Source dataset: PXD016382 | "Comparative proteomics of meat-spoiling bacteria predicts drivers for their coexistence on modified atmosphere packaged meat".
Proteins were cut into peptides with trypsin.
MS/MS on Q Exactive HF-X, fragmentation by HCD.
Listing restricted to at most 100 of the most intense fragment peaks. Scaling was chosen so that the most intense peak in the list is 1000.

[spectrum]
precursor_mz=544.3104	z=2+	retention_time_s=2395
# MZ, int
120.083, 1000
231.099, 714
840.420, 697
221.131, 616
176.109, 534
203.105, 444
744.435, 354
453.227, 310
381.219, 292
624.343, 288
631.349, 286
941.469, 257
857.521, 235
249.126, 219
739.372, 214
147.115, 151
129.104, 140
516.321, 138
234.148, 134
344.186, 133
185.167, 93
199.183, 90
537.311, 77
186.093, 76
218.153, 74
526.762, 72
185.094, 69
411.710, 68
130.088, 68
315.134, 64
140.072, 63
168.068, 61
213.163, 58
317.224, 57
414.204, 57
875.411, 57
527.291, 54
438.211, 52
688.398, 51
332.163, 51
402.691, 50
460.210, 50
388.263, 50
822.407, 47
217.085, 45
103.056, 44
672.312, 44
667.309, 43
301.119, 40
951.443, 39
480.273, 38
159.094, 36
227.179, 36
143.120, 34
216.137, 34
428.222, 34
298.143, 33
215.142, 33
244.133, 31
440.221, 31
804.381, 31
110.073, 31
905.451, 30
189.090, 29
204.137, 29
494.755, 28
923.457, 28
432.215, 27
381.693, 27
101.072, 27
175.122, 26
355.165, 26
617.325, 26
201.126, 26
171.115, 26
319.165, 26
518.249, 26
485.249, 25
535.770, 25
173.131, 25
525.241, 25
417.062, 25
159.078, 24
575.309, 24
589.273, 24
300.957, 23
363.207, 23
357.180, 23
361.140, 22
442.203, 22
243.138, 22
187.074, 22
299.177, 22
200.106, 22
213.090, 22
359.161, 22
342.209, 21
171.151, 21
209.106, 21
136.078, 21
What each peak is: y1 147.115, y2 218.153, y3 317.224, y4 388.263, y6 516.321, y7 631.349, y8 744.435, y9 857.521, b2 231.099, b3 344.186, y1-H2O 129.104, y1-NH3 130.088, y2-NH3 201.126, b2-H2O 213.090, a2 203.105, internal-GAA 200.106, internal-GAAV 299.177, internal-DGAA 315.134, internal-ILD 342.209, internal-LDGA 357.180
Peptide: TEILDGAAVAK 0.99
Modifications: none; Molecular formula: C47H82N12O17; Monoisotopic mass: 1086.5921 Da; Precursor error: +13.0 ppm; Intensity explained: 30%; Cleavages seen: 8 of 10; Neutral mass: 1086.606 Da; Stretches of unproven order: T1-E2, G6-A7
Apparently also in the isolation window: FTTDSGVFSK, 2+, precursor 544.77. Ions: y2 234.148, b2 249.126, y3 381.219, y5 537.311, y6 624.343, y7 739.372, y8 840.420, y9 941.469